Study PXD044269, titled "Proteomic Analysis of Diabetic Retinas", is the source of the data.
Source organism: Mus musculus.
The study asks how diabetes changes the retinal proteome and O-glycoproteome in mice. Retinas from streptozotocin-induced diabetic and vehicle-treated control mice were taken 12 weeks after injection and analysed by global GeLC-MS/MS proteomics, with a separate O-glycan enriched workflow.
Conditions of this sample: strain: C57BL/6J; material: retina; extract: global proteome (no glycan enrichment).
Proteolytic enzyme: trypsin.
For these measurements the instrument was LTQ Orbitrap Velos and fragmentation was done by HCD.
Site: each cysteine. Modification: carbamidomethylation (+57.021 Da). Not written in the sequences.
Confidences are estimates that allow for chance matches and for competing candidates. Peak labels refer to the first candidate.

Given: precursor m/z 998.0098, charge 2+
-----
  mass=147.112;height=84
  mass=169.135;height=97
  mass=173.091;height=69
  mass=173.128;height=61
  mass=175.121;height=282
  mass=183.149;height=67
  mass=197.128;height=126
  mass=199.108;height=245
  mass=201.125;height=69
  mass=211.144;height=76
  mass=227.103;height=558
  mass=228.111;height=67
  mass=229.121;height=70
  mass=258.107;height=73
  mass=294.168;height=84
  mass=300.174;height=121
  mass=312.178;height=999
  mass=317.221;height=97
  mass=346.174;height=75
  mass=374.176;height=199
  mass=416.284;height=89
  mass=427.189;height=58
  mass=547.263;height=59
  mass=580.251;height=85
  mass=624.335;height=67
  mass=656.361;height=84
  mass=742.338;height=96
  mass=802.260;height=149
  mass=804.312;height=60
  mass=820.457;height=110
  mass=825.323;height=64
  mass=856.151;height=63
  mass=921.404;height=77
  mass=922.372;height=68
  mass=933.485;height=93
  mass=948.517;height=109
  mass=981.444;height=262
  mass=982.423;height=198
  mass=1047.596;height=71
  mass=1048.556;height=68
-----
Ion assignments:
147.112 → y1+ +K
317.221 → y3+ +GL
416.284 → y4+ +V
820.457 → y7+ +FQE
580.251 → b5+
656.361 → y6-NH3+
933.485 → y16-H2O++
197.128 → a2+
Candidates: {"[Gln->pyro-Glu]-QLEPEFYTALFQEVGLK": "90%"}
PTMs: cyclisation to pyroglutamate on the N-terminus
Calculated mass: 1994.0037 Da
Precursor error: +0.7 ppm
Species: Mus musculus